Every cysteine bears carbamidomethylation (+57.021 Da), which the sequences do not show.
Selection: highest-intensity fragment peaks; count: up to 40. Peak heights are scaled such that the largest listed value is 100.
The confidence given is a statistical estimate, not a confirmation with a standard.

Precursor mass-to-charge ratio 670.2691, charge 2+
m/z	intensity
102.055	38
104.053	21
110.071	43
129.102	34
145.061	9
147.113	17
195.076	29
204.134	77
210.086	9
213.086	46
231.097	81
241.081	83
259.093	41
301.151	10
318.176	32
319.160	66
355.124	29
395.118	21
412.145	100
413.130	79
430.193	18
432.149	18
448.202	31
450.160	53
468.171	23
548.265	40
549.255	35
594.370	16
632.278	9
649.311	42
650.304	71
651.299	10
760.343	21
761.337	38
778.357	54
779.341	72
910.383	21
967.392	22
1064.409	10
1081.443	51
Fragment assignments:
y1 +K: 147.113
y2 +G: 204.134
y3 +N[Deamidated]: 319.160
y4 +E: 448.202
y5 +T: 549.255
y6 +T: 650.304
y7 +E: 779.341
y8 +M: 910.383
y9 +G: 967.392
y10 +N: 1081.443
b2 +EE: 259.093
y1-H2O: 129.102
y3-H2O: 301.151
y4-H2O: 430.193
y7-H2O: 761.337
y10-NH3: 1064.409
b2-H2O: 241.081
b3-H2O: 355.124
b4-H2O: 412.145
b4-NH3: 413.130
a1: 102.055
a2: 231.097
imm. M: 104.053
Candidate sequences:
1) EENGMETTEN[Deamidated]GK - confident
Chemical formula: C51H82N14O26S; Monoisotopic mass: 1338.5245 Da; Mass error: -0.7 ppm; Share of listed intensity explained: 69%; Protein: Integrator complex subunit 13 (INTS13, Q9NVM9); Species: Homo sapiens; Measured neutral mass: 1338.524 Da; Residues whose order the peaks leave open: none

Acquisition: The biological material was derived from Homo sapiens. Sample details: strain: LoVo. Peptides were generated by digestion with trypsin. MS/MS fragmentation: HCD.